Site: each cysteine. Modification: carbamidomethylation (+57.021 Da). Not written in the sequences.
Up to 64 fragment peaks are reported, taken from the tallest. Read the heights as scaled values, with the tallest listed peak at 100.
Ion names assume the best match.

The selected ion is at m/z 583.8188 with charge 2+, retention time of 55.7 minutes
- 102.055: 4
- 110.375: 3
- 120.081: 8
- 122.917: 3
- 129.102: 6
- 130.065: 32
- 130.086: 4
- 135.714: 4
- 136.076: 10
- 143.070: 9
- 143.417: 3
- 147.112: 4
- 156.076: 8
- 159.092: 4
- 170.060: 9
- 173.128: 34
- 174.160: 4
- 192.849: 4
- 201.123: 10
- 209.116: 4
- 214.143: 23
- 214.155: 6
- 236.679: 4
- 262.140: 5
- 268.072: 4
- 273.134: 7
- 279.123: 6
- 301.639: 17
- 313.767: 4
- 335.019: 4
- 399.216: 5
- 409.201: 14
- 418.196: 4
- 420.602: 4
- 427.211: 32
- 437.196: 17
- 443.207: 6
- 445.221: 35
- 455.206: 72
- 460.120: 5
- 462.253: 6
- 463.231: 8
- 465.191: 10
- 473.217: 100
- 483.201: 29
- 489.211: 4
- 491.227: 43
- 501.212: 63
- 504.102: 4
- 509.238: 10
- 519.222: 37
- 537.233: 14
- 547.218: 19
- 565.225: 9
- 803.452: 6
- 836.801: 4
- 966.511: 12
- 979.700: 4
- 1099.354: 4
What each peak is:
147.112 → y1
262.140 → y2
462.253 → y4
803.452 → y7
966.511 → y8
201.123 → b2
129.102 → y1-H2O
130.086 → y1-NH3
173.128 → a2
136.076 → Y immonium
Match: SLYDLLSLDK
Chance of being right: 98%
Formula: C53H87N11O18 | Calculated monoisotopic mass: 1165.6231 Da | Matched intensity: 12% | Bonds covered: 5 of 9 | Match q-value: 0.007 | Observed mass: 1165.623 Da | Residues whose order the peaks leave open: S1-L2, D4-L6, S7-L8

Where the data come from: Source species: Xenopus laevis. Sample conditions: material: calvaria bone (frontoparietal); time: stage NF60 (metamorphic tadpole). Proteolysis was carried out with trypsin. Acquisition: HCD on Q Exactive HF-X.